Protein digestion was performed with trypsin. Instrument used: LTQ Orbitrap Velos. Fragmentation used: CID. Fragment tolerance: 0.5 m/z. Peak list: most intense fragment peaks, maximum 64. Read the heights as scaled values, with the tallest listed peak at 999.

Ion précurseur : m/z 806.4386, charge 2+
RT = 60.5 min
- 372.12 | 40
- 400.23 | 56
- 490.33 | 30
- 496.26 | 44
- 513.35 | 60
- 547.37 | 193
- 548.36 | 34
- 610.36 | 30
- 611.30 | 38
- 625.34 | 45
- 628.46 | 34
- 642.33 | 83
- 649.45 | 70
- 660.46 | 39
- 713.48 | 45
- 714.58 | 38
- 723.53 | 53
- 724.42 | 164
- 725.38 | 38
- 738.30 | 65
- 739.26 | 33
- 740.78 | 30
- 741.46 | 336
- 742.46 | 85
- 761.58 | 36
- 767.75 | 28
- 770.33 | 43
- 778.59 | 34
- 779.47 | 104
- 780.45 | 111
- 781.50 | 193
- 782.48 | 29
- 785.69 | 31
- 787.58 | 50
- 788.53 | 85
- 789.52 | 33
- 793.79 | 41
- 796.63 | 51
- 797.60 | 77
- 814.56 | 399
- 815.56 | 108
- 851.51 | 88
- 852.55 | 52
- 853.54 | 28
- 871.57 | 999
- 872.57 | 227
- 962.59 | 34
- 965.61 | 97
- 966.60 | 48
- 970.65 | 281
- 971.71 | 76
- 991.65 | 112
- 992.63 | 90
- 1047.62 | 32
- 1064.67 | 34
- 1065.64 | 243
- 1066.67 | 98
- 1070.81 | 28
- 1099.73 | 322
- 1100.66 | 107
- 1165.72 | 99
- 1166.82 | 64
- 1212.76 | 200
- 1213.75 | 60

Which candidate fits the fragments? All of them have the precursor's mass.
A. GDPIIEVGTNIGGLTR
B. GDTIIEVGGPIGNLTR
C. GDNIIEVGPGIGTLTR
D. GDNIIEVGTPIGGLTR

C, sequence GDNIIEVGPGIGTLTR.

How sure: 0.99
Fragment matches: 490.33: y4 | 547.37: y5 | 660.46: y6 | 814.56: y8 | 871.57: y9 | 970.65: y10 | 1099.73: y11 | 1212.76: y12 | 400.23: b4 | 513.35: b5 | 642.33: b6 | 741.46: b7 | 1065.64: b11 | 796.63: y8-H2O | 496.26: b5-NH3 | 625.34: b6-NH3 | 723.53: b7-H2O | 724.42: b7-NH3 | 780.45: b8-H2O | 781.50: b8-NH3 | 1047.62: b11-H2O | 713.48: a7 | 548.36: y5+i | 725.38: b7-NH3+i | 742.46: b7+i | 782.48: b8-NH3+i | 815.56: y8+i | 872.57: y9+i | 971.71: y10+i | 1066.67: b11+i | 1100.66: y11+i | 1213.75: y12+i